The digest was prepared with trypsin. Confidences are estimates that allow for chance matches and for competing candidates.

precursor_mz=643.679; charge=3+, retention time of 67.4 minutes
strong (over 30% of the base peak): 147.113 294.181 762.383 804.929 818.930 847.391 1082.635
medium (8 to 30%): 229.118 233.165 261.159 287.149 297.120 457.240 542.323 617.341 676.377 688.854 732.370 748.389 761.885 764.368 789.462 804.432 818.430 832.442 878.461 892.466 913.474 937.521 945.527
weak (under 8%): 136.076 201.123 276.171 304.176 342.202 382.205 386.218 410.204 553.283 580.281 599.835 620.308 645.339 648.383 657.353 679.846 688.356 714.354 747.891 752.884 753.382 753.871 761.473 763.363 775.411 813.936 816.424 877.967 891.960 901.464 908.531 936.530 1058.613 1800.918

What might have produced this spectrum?
FRVVDDDTRAISFLFK
Chance of being right: 0.99

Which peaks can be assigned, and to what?
147.113 (y1); 294.181 (y2); 1082.635 (y9); 714.354 (y12^2+); 304.176 (b2); 617.341 (b5); 732.370 (b6); 847.391 (b7); 688.356 (b12^2+); 761.885 (b13^2+); 818.430 (b14^2+); 891.960 (b15^2+); 276.171 (y2-H2O); 804.432 (y14-H2O^2+); 287.149 (b2-NH3); 386.218 (b3-NH3); 752.884 (b13-H2O^2+); 201.123 (int(IS)); 233.165 (int(FL-CO)); 261.159 (int(FL))

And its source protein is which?
APP protein (app, Q50JB7), residues 83 to 98.

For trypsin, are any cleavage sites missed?
It contains 2, located after R2 and R9.

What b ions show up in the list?
b2, b5, b6, b7, b12, b13, b14 and b15.